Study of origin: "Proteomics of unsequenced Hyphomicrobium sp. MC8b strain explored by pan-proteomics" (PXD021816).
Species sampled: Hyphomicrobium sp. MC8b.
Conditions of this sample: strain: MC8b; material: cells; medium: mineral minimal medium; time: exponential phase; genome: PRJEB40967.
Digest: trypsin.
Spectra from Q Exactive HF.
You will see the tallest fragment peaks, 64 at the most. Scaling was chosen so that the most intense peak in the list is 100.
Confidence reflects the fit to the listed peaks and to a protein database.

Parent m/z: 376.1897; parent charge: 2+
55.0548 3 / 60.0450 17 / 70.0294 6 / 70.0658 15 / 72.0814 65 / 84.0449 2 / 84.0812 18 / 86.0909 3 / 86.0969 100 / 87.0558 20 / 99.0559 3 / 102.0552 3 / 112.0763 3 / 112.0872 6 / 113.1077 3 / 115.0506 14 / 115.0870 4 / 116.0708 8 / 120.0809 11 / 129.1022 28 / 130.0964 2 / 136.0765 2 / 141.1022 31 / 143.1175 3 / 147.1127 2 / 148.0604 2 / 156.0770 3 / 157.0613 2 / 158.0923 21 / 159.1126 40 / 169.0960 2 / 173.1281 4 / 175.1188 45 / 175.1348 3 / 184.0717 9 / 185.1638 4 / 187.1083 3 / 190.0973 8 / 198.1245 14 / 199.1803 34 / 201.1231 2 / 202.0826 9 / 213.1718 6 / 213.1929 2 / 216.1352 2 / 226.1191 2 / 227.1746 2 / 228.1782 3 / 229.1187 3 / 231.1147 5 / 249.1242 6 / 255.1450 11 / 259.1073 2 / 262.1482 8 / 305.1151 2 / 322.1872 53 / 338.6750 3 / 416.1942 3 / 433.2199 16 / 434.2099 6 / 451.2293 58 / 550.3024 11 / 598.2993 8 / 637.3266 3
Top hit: GGSVEFR, probability 98%
Theoretical neutral mass: 750.3661 Da
Precursor error: -1.6 ppm
Explained intensity: 53%
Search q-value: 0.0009
Neutral mass: 750.365 Da
Peaks accounted for: {"72.0814": "imm V", "451.2293": "y3", "322.1872": "y2", "175.1188": "y1", "159.1126": "internal-SV-CO", "158.0923": "y1-NH3", "87.0558": "a2", "60.0450": "imm S", "433.2199": "y3-H2O", "115.0506": "b2", "120.0809": "imm F", "550.3024": "y4", "202.0826": "b3", "184.0717": "b3-H2O", "112.0872": "imm R-NH3", "434.2099": "y3-NH3", "102.0552": "imm E", "187.1083": "internal-SV", "338.6750": "y6-H2O++", "229.1187": "internal-VE", "637.3266": "y5", "201.1231": "internal-VE-CO", "169.0960": "internal-SV-H2O", "84.0449": "imm E-H2O"}